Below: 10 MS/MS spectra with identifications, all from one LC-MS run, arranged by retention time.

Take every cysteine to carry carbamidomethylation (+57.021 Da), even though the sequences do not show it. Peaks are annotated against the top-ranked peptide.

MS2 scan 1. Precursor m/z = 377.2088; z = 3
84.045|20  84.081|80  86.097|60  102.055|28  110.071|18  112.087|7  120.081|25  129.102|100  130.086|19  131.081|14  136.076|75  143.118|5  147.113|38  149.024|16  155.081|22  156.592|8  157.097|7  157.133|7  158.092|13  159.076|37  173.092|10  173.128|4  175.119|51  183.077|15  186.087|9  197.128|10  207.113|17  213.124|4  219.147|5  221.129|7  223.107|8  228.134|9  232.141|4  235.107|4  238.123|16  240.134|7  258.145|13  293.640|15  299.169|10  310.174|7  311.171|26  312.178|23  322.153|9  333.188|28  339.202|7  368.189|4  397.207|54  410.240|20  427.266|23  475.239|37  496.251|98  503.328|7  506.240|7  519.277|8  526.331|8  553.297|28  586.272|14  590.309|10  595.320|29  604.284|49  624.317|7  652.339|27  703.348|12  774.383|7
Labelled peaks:
- y1 +R, 175.12
- y2 +H, 312.18
- y2^2, 156.59
- y3 +Y, 475.24
- y3^2, 238.12
- y4 +E, 604.28
- y5 +V, 703.35
- y6 +A, 774.38
- b4, 427.27
- b5 +V, 526.33
- y1-17, 158.09
- y4-18, 586.27
- y4-18^2, 293.64
- b3-17, 339.20
- b4-17, 410.24
- internal-LNA, 299.17
- immonium E-18, 84.05
- immonium K-17, 84.08
- immonium L/I, 86.10
- immonium E, 102.06
- immonium H, 110.07
- immonium R-17, 112.09
- immonium Y, 136.08
ID: KLNAVEYHR (99%)
PTMs: none | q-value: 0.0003

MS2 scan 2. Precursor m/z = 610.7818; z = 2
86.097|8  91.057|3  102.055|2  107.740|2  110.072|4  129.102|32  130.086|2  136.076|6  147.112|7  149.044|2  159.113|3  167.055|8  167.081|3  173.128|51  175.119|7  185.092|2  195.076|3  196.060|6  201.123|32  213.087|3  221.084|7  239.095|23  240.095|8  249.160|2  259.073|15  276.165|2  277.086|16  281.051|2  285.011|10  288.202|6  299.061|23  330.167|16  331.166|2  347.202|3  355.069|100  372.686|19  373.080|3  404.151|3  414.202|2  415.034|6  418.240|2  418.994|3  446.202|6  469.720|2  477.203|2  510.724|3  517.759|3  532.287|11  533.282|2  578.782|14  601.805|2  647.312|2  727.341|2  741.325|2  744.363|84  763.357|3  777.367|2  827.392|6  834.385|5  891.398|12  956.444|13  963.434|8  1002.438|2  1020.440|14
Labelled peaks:
- y1 +R, 175.12
- y2 +T, 276.17
- y3 +A, 347.20
- y4 +A, 418.24
- y5 +N, 532.29
- y6 +D, 647.31
- y7 +P, 744.36
- y7^2, 372.69
- y8 +M(ox), 891.40
- y8^2, 446.20
- y9 +E, 1020.44
- y9^2, 510.72
- b2 +TV, 201.12
- b3 +E, 330.17
- b4 +M(ox), 477.20
- y7-17, 727.34
- y8-64^2, 414.20
- y9-64, 956.44
- y9-18, 1002.44
- a2, 173.13
- prec-64^2, 578.78
- internal-PD-28, 185.09
- internal-PD, 213.09
- internal-EM(ox)-18, 259.07
- internal-EM(ox), 277.09
- immonium E, 102.06
ID: TVEM(ox)PDNAATR (99%)
PTMs: oxidation on M4 | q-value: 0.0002

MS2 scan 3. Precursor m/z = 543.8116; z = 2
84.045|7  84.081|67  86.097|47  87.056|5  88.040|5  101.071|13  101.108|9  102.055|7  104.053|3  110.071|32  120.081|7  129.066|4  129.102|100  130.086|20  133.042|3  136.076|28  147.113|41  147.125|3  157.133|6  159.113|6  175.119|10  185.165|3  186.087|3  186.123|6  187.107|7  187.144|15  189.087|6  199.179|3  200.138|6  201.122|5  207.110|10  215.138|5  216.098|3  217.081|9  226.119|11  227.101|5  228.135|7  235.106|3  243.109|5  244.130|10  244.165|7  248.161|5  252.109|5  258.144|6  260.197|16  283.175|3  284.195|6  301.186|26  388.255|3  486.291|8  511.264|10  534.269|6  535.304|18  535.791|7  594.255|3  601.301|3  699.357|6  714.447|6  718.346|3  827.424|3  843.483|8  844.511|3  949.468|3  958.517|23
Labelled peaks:
- y1 +K, 147.11
- y2 +L, 260.20
- y3 +Q, 388.26
- y4^2 +V, 244.17
- y6 +VQ, 714.45
- y7 +E, 843.48
- y8 +D, 958.52
- b2 +KD, 244.13
- b6, 699.36
- b7 +Q, 827.42
- y1-18, 129.10
- y1-17, 130.09
- b2-18, 226.12
- b2-17, 227.10
- a1, 101.11
- prec-17^2, 535.30
- immonium E-18, 84.05
- immonium K-17, 84.08
- immonium L/I, 86.10
- immonium D, 88.04
- immonium Q, 101.07
- immonium E, 102.06
ID: KDEVQVQLK (99%)
PTMs: none | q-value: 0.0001

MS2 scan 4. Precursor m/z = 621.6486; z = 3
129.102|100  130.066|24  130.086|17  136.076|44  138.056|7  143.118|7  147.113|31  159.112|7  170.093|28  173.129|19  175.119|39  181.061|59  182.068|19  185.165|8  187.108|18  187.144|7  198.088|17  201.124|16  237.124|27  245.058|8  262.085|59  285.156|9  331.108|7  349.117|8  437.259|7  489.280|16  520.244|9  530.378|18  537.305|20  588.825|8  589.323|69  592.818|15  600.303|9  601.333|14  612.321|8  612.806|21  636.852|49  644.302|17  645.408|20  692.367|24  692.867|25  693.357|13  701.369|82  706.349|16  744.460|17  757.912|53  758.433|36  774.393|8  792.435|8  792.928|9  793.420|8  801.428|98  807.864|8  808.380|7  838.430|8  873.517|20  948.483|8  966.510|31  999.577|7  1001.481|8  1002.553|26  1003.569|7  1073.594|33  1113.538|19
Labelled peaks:
- y1 +R, 175.12
- y4 +KVK, 530.38
- y5 +D, 645.41
- y7 +EV, 873.52
- y7^2, 437.26
- y8 +E, 1002.55
- y9 +A, 1073.59
- y9^2, 537.31
- y10^2 +Q, 601.33
- y11^2 +A, 636.85
- y12^2 +E, 701.37
- y13^2 +I, 757.91
- y14^2 +S, 801.43
- b2 +NM(ox), 262.09
- b3 +S, 349.12
- y10-17^2, 592.82
- y12-18^2, 692.37
- y12-17^2, 692.87
- y14-18^2, 792.44
- b2-64, 198.09
- b2-17, 245.06
- b3-18, 331.11
- internal-SI-28, 173.13
- internal-SI, 201.12
ID: NM(ox)SIEAQAEEVDKVKR (99%)
PTMs: oxidation on M2 | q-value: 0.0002

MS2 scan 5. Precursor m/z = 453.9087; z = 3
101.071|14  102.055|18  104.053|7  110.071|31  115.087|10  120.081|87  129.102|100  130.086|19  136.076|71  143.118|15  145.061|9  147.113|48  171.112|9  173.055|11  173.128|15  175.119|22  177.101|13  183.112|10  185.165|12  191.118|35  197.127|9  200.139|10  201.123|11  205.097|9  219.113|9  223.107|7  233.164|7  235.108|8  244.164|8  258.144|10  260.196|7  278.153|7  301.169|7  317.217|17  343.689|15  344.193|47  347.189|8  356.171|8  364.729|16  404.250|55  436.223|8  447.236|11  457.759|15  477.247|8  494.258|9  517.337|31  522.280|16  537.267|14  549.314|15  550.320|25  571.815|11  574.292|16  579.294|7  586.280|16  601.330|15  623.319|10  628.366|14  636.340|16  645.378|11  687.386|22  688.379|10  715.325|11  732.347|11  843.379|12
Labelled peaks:
- y1 +K, 147.11
- y2 +L, 260.20
- y3 +G, 317.22
- y4 +S, 404.25
- y5 +L, 517.34
- b2 +DG, 173.06
- b6, 586.28
- b7 +E, 715.33
- b8 +Q, 843.38
- y1-18, 129.10
- y1-17, 130.09
- y6-17, 628.37
- a2, 145.06
- a3, 258.14
- immonium Q, 101.07
- immonium E, 102.06
ID: DGLKGDEQLSGLK (99%)
PTMs: none | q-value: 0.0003

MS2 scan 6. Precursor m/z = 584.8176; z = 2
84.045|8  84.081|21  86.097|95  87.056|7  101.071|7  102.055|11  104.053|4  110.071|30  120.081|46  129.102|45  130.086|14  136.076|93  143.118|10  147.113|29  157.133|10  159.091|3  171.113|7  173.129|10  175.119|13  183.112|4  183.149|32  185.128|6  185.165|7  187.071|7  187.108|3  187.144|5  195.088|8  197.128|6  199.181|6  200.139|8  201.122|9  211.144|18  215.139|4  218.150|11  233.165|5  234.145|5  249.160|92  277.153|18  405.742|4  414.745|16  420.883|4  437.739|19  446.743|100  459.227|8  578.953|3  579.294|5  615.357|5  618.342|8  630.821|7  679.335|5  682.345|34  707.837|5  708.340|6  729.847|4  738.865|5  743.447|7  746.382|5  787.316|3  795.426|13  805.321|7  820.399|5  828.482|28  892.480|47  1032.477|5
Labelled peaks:
- y1 +K, 147.11
- y2 +S, 234.15
- y6, 682.35
- y7 +L, 795.43
- y8 +P, 892.48
- y8^2, 446.74
- b2 +LY, 277.15
- y1-18, 129.10
- y1-17, 130.09
- y6-64, 618.34
- y8-64, 828.48
- y8-64^2, 414.75
- y8-18^2, 437.74
- a2, 249.16
- internal-VT-28, 173.13
- internal-VT-18, 183.11
- internal-PL-28, 183.15
- internal-LT-28, 187.14
- internal-LT-18, 197.13
- internal-VT, 201.12
- internal-PL, 211.14
- internal-LT, 215.14
- internal-PLTM(ox), 459.23
- immonium K-17, 84.08
- immonium L/I, 86.10
- immonium M, 104.05
- immonium Y, 136.08
ID: LYPLTM(ox)VTSK (99%)
PTMs: oxidation on M6 | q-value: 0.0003

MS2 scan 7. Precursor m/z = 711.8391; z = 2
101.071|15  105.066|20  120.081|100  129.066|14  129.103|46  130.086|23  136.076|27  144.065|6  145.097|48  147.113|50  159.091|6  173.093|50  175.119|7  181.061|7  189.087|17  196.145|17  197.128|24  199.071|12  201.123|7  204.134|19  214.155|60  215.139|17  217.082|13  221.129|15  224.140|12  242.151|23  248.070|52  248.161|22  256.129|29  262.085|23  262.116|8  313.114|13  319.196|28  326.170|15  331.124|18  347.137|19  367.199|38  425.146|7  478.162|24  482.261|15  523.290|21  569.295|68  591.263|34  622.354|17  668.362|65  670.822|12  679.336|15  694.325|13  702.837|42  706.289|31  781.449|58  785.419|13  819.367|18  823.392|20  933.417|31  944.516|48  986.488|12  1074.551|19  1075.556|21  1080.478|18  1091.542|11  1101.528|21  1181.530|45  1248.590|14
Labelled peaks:
- y1 +K, 147.11
- y5, 591.26
- y6 +D, 706.29
- y7 +I, 819.37
- y8 +N, 933.42
- y9 +F, 1080.48
- y10 +T, 1181.53
- b2 +QI, 242.15
- y1-18, 129.10
- y1-17, 130.09
- b2-18, 224.14
- b3-17, 326.17
- a1, 101.07
- a2, 214.16
- prec-18^2, 702.84
- immonium F, 120.08
ID: QITFNIDGEEEK (99%)
PTMs: none | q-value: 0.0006

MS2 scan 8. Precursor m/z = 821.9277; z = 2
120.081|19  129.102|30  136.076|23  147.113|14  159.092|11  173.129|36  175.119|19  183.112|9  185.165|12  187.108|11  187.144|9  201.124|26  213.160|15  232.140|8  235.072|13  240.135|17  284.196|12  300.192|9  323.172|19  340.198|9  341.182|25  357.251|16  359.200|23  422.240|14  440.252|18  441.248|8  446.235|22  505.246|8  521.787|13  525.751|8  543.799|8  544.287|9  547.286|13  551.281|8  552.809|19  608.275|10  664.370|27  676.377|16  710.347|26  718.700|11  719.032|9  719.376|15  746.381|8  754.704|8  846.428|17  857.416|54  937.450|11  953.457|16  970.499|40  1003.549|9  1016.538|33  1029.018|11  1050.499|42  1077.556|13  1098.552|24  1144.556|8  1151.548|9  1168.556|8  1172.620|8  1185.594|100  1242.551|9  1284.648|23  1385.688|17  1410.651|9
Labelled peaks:
- y1 +R, 175.12
- y3 +PS, 359.20
- y4 +S, 446.24
- y5 +T, 547.29
- y6 +Y, 710.35
- y7 +F, 857.42
- y8 +I, 970.50
- y9 +Q, 1098.55
- y10 +S, 1185.59
- y12 +TV, 1385.69
- b12, 1284.65
- y8-17, 953.46
- y10-17, 1168.56
- b3-18, 240.14
- b4-18, 341.18
- b5-18, 440.25
- internal-TV-28, 173.13
- internal-TV-18, 183.11
- internal-VS, 187.11
- internal-TV, 201.12
- internal-VTV, 300.19
- immonium F, 120.08
- immonium Y, 136.08
ID: GTVTVSQIFYTSPSR (99%)
PTMs: none | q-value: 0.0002

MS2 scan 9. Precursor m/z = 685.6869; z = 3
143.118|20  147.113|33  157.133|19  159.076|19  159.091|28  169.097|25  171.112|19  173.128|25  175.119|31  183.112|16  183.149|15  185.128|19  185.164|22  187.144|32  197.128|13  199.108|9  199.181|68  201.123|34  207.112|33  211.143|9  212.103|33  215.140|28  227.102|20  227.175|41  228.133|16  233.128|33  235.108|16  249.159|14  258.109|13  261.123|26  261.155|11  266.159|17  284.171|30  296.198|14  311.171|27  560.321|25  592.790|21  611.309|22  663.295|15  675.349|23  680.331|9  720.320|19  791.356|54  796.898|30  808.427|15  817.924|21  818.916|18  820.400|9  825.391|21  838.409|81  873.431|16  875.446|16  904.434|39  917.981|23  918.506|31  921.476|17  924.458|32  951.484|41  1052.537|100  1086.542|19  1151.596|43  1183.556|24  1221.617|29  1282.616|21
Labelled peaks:
- y1 +K, 147.11
- y2 +H, 284.17
- y4 +YL, 560.32
- y5 +D, 675.35
- y6 +Y, 838.41
- y7 +I, 951.48
- y8 +T, 1052.54
- y9 +V, 1151.60
- b2 +AP, 169.10
- b6, 663.30
- b7 +Q, 791.36
- b8 +I, 904.43
- y2-18, 266.16
- y6-18, 820.40
- b10-18, 1086.54
- internal-PYTTEQ, 720.32
ID: APYTTEQIVTIYDYLHK (99%)
PTMs: none | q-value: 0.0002

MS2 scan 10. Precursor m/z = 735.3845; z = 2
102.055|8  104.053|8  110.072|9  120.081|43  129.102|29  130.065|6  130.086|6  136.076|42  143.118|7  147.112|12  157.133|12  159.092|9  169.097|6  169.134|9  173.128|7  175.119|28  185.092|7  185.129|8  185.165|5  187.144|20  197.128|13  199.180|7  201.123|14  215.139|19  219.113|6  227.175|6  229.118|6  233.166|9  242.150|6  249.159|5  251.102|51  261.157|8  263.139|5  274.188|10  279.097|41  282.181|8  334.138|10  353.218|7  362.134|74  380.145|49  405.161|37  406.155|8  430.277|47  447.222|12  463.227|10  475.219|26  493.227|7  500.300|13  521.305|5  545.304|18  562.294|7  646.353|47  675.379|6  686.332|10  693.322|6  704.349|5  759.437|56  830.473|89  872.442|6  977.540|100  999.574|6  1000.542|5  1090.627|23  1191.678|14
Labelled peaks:
- y1 +R, 175.12
- y2 +V, 274.19
- y4 +GV, 430.28
- y5 +D, 545.30
- y6 +T, 646.35
- y7 +L, 759.44
- y8 +A, 830.47
- y9 +F, 977.54
- y10 +L, 1090.63
- y11 +T, 1191.68
- b2 +DY, 279.10
- b3 +T, 380.15
- b4 +L, 493.23
- b3-18, 362.13
- b4-18, 475.22
- b6-18, 693.32
- a2, 251.10
- internal-AL-28, 157.13
- internal-AL, 185.13
- internal-TL-28, 187.14
- internal-TL-18, 197.13
- internal-TL, 215.14
- internal-FA, 219.11
- internal-LF-28, 233.17
- internal-LF, 261.16
- immonium F, 120.08
- immonium Y, 136.08
ID: DYTLFALTDGVVR (99%)
PTMs: none | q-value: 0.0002

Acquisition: Protein cleavage by trypsin.